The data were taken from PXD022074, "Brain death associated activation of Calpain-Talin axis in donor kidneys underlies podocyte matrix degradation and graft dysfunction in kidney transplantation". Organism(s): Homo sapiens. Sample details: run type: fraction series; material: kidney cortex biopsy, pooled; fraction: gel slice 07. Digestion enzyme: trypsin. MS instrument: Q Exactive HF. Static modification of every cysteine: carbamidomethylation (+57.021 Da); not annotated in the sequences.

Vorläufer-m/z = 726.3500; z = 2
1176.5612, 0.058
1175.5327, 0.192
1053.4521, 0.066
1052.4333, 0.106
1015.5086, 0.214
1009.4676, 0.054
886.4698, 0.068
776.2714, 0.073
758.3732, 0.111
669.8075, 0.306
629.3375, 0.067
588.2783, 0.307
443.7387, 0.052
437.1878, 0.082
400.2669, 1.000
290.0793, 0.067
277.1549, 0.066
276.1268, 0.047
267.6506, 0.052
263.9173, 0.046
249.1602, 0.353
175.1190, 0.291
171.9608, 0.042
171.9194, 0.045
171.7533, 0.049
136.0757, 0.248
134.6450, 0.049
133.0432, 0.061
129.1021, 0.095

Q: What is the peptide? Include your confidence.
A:
#1 LYCEKENDPKR | 0.99

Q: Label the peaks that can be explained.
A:
133.04	imm. C(cam)
136.08	imm. Y
175.12	y1
249.16	a2
277.15	b2
290.08	internal-CE
400.27	y3
437.19	b3
443.74	y7^2
588.28	y9^2
629.34	y5
669.81	y10^2
758.37	y6
886.47	y7
1015.51	y8
1052.43	b8
1175.53	y9

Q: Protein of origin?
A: Isoleucine--tRNA ligase, mitochondrial (IARS2, Q9NSE4), residues 806 to 816.

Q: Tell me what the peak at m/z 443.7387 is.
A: Identity of m/z 443.7387: y7^2 - the last 7 residues (KENDPKR), charge 2+.